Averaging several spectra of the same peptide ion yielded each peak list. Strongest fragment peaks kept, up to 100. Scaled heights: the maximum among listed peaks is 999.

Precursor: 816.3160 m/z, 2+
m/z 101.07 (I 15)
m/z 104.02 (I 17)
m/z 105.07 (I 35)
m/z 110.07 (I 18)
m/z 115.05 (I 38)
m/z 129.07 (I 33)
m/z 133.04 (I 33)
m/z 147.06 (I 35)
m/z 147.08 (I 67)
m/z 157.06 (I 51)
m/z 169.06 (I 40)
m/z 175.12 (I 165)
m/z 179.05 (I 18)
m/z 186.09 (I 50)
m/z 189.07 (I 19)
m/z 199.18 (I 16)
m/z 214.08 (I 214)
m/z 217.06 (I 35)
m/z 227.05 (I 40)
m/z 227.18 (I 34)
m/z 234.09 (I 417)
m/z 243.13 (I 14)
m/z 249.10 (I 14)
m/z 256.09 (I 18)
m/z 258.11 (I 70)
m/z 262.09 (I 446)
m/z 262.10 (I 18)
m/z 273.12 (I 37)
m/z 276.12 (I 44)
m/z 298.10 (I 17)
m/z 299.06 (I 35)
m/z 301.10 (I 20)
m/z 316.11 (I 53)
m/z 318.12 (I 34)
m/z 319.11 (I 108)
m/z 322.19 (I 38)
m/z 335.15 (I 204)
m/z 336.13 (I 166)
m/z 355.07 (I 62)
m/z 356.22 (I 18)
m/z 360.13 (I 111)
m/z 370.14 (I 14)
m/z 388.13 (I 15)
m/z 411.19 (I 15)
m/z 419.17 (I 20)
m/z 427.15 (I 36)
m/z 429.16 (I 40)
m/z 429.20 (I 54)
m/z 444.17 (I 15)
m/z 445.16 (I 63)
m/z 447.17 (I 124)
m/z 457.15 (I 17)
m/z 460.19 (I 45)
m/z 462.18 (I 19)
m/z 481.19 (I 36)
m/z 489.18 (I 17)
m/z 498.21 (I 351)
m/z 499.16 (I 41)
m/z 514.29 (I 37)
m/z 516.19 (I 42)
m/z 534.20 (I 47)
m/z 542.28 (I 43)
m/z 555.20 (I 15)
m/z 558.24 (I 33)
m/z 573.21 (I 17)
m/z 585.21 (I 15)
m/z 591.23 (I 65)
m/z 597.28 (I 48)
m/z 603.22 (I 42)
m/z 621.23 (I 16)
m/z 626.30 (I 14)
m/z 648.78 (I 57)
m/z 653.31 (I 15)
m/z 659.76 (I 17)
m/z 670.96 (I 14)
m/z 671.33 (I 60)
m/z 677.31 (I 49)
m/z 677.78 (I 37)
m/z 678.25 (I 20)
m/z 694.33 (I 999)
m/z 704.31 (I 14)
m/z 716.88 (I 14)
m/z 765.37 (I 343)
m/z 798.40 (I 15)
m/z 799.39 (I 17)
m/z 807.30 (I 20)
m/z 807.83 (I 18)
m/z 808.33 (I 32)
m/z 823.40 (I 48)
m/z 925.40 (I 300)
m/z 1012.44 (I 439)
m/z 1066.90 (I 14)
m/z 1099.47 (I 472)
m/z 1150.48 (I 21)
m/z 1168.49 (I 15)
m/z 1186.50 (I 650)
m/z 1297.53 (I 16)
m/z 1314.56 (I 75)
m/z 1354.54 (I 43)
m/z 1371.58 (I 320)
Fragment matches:
175.12  y1
335.15  y2
498.21  y3
597.28  y4
694.33  y5
765.37  y6
925.40  y7
1012.44  y8
1099.47  y9
1186.50  y10
1314.56  y11
318.12  y2-NH3
481.19  y3-NH3
677.31  y5-NH3
1168.49  y10-H2O
648.78  y11-H2O++
262.10  SSS internal
301.10  SC(cam)A-H2O internal
319.11  SC(cam)A internal
101.07  immonium Q
133.04  immonium C(cam)
Plausible peptides:
  (ac)-C(cam)DQSSSC(cam)APVYC(cam)R | near certain, 99%
Mods: acetylation on the N-terminus, carbamidomethylation on C1, carbamidomethylation on C7 and carbamidomethylation on C12; Calculated monoisotopic mass: 1630.6174 Da; Backbone bonds with an ion: 11 of 12; Source protein: Keratin-associated protein 9-4 (KRTAP9-4, Q9BYQ2); Protein positions: 90-102; Organism: Homo sapiens

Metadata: Organism of origin: Homo sapiens. Fragmentation was done with HCD.